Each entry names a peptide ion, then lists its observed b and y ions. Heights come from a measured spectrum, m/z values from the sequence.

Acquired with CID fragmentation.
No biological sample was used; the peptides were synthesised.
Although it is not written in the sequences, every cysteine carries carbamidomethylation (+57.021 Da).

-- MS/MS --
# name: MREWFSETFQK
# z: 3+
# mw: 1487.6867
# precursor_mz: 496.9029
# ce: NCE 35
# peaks
966.41[4] [b7];886.43[4] [y7];
837.37[8] [b6];750.34[52] [b5];
739.36[100] [y6];679.33[10] [y10++];
671.80[44] [b10++];652.33[42] [y5];
603.27[19] [b4];534.23[21] [b8++];
523.29[60] [y4];483.71[38] [b7++];
443.72[15] [y7++];422.24[25] [y3];
419.19[54] [b6++];417.19[6] [b3];
375.67[81] [b5++];370.18[67] [y6++];
326.67[10] [y5++];302.14[8] [b4++];
288.15[8] [b2];275.17[4] [y2];
262.15[6] [y4++];147.11[4] [y1]

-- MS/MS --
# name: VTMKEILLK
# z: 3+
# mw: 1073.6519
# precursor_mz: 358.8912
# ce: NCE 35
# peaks
743.50[1] [y6];702.39[2] [b6];
615.41[2] [y5];589.30[2] [b5];
488.30[100] [y8++];486.36[2] [y4];
437.78[87] [y7++];408.24[1] [b7++];
373.28[9] [y3];372.25[2] [y6++];
295.15[2] [b5++];260.20[6] [y2];
243.69[2] [y4++];201.12[10] [b2];
187.14[2] [y3++];147.11[3] [y1];
130.60[2] [y2++]

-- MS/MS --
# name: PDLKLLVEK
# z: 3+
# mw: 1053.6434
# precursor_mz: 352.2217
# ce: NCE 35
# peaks
729.49[2] [y6];601.39[20] [y5];
567.35[8] [b5];488.31[43] [y4];
479.30[100] [y8++];454.78[12] [b8++];
454.27[30] [b4];421.79[83] [y7++];
390.25[8] [b7++];375.22[58] [y3];
365.25[8] [y6++];340.72[40] [b6++];
326.17[15] [b3];301.20[22] [y5++];
284.18[22] [b5++];276.16[8] [y2];
244.66[12] [y4++];227.64[20] [b4++];
213.09[40] [b2];147.11[18] [y1]